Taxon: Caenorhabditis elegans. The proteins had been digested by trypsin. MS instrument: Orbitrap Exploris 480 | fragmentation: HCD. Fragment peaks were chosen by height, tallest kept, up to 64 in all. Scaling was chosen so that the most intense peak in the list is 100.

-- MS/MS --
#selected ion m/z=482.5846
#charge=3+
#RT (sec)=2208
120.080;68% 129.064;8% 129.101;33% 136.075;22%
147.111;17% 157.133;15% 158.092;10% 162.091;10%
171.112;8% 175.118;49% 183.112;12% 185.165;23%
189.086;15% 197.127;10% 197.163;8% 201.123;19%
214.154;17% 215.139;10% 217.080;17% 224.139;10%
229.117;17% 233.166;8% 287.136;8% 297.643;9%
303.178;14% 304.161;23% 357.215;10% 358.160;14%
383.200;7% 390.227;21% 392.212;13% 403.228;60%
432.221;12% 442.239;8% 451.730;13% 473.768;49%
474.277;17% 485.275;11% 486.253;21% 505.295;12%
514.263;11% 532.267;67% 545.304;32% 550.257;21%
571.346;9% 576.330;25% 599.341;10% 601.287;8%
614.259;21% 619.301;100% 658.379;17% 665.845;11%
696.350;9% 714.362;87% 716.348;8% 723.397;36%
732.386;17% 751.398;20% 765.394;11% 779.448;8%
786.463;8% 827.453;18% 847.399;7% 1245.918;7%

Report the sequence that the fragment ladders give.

The precursor at m/z 482.5846, charge 3+, has a neutral mass of 1444.732 Da.

y series | from C-terminus | start H2O + H+ (19.018):
y1 175.118: +156.100 = R
y2 304.161: +129.043 = E
y3 403.228: +99.067 = V
y4 532.267: +129.039 = E
y5 619.301: +87.034 = S
y6 732.386: +113.085 = L/I
y7 847.399: +115.013 = D
What remains between the final y ion and the whole peptide (MH+)? 598.34 = an unassigned stretch

b ladder as read from the N-terminus, with a proton (1.007) as the base:
b? 357.215: +356.208 = an unassigned stretch
b? 486.253: +129.038 = E
b? 599.341: +113.088 = L/I
b? 714.362: +115.021 = D
b? 827.453: +113.091 = L/I

Together the steps give <356.208>ELDLSEVER, with each open stretch written as its mass. Each L may be isoleucine.

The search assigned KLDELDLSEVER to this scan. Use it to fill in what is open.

356.208 = KLD (calculated 356.206)
The peptide's calculated mass is 1444.741 Da.

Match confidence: strong, 90%
Ion assignments:
mz,ion
175.118,y1
304.161,y2
403.228,y3
532.267,y4
619.301,y5
732.386,y6
847.399,y7
357.215,b3
486.253,b4
599.341,b5
714.362,b6
827.453,b7
158.092,y1-NH3
287.136,y2-NH3
514.263,y4-H2O
601.287,y5-H2O
696.350,b6-H2O
571.346,a5
358.160,internal-LDE